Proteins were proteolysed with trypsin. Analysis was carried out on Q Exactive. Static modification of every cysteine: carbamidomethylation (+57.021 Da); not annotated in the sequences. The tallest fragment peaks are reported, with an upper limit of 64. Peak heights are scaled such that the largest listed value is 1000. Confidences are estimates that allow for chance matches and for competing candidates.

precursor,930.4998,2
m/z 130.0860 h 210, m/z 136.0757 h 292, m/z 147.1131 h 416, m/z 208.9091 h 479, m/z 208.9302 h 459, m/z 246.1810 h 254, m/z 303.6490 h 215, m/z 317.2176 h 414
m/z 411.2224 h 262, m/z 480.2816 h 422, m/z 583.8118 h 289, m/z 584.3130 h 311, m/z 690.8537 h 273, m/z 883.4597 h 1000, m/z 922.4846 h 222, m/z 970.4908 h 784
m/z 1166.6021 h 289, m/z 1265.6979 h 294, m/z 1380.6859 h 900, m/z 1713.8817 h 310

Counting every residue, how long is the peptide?
The peptide has 17 residues.

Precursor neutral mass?
The m/z less the proton mass (1.00728), all multiplied by 2, is 1858.985 Da.

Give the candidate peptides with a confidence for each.
RVQAELADSPVVDYAVK
Chance of being right: 0.99

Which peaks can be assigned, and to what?
* 130.09 = y1-NH3
* 136.08 = imm(Y)
* 147.11 = y1
* 246.18 = y2
* 317.22 = y3
* 411.22 = int. PVVD
* 480.28 = y4
* 583.81 = b11++
* 584.31 = b5
* 690.85 = b13++
* 883.46 = b8
* 970.49 = b9
* 1166.60 = b11
* 1265.70 = b12
* 1713.88 = b16

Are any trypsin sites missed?
1, namely after R1.

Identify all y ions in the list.
y1, y2, y3 and y4.